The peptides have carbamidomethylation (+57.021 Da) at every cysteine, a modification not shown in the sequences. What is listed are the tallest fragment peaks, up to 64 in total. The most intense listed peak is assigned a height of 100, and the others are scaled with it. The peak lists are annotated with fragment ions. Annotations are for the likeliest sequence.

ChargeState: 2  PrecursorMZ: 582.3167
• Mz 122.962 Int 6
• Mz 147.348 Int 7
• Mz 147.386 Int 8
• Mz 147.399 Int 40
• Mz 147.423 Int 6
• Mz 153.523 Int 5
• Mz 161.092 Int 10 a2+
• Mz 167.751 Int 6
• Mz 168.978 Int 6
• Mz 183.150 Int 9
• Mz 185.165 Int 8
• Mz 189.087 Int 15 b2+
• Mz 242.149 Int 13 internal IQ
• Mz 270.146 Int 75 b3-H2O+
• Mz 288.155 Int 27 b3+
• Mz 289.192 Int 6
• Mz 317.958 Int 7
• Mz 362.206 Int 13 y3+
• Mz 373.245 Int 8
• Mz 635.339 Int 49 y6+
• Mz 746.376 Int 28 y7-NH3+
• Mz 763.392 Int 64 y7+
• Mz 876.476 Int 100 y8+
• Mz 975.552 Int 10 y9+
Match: TSVIQTTASQK (prob. 99%)
Modifications: none
Error: -0.4 ppm
Explained intensity: 77%
Protein: AT-rich interactive domain-containing protein 2 isoform X1 (LOC113499900, A0A7E5W7T4)
Residues: 1323-1333
Taxon: Trichoplusia ni

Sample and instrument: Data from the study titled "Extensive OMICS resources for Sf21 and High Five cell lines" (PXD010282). Species in the dataset: Spodoptera frugiperda and Trichoplusia ni. Sample conditions: strain: High Five; material: cells; extract: tryptic peptides, high pH reversed-phase prefractionated; method: MaxQuant Andromeda peak list, HCD FTMS. Proteins were proteolysed with trypsin. Processing: isotope clusters collapsed and converted to charge 1; other peaks left as measured.